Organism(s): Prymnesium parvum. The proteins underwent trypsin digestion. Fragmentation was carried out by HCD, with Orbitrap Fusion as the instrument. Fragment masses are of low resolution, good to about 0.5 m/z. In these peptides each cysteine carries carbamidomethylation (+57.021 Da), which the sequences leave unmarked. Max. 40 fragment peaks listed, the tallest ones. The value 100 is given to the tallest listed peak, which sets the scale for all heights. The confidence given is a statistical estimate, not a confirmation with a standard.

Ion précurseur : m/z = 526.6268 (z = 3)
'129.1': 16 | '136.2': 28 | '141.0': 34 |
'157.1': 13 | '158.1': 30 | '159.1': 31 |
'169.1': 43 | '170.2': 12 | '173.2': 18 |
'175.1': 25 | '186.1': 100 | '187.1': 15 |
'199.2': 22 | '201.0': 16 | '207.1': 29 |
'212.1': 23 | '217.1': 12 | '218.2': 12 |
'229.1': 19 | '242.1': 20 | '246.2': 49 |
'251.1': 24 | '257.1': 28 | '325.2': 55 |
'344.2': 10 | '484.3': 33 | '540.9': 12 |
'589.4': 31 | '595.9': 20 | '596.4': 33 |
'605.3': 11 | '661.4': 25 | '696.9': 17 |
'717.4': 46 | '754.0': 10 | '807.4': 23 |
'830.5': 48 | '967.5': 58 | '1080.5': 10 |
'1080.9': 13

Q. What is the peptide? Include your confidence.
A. ANALQLHLQTLEAR
Chance of being right: 99%

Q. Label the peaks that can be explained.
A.
y1 +R: 175.1
y2 +A: 246.2
y5 +TLE: 589.4
y6 +Q: 717.4
y7 +L: 830.5
y8 +H: 967.5
y8(2+): 484.3
y9 +L: 1080.5
y9(2+): 540.9
y10(2+) +Q: 605.3
y11(2+) +L: 661.4
y12(2+) +A: 696.9
y13(2+) +N: 754.0
b2 +AN: 186.1
b3 +A: 257.1
b3(2+): 129.1
y1-H2O: 157.1
y10-H2O(2+): 595.9
a2 or y1-NH3: 158.1
a3 or y2-NH3: 229.1

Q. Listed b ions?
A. b2 and b3.

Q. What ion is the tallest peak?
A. The ion b2 gives the peak at m/z 186.1; it corresponds to the first 2 residues (AN), charge 1+.

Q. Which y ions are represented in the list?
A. y1, y2, y5, y6, y7, y8, y9, y10, y11, y12 and y13.

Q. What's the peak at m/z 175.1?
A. The ion at m/z 175.1 is y1, corresponding to the last residue (R), charge 1+.